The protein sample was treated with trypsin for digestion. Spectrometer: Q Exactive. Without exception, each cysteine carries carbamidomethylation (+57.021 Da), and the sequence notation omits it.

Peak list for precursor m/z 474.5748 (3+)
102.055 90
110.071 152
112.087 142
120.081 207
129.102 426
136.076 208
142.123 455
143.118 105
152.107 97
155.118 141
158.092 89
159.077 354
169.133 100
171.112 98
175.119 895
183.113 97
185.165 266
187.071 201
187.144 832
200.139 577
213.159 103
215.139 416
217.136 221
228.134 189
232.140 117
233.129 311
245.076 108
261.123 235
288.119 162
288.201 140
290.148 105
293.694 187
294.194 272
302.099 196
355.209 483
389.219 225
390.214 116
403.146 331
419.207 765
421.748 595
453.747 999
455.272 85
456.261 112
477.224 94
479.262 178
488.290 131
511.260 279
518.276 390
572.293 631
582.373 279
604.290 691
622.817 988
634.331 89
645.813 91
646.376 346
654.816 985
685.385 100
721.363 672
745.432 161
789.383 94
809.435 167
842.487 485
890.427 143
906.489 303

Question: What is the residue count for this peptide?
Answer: 12 residues long.

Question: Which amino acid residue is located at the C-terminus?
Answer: R = arginine.

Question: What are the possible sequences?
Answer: ITGEDPYKVPM[Oxidation]R
Assignment confidence: 99%

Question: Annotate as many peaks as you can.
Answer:
102.055,Imm-E
112.087,Imm-R-NH3
136.076,Imm-Y
158.092,y1-NH3
175.119,y1
187.144,a2
215.139,b2
288.119,int(TGE)
302.099,int(GED)
355.209,y3-CH4SO
389.219,int(PYK)
403.146,int(TGED)
419.207,y3
421.748,y7-CH4SO++
453.747,y7++
479.262,y8-CH4SO++
488.290,int(PYKV)
511.260,y8++
518.276,y4
572.293,y10-CH4SO++
582.373,y5-CH4SO
604.290,y10++
622.817,y11-CH4SO++
645.813,y11-H2O++
646.376,y5
654.816,y11++
745.432,y6-CH4SO
809.435,y6
842.487,y7-CH4SO
906.489,y7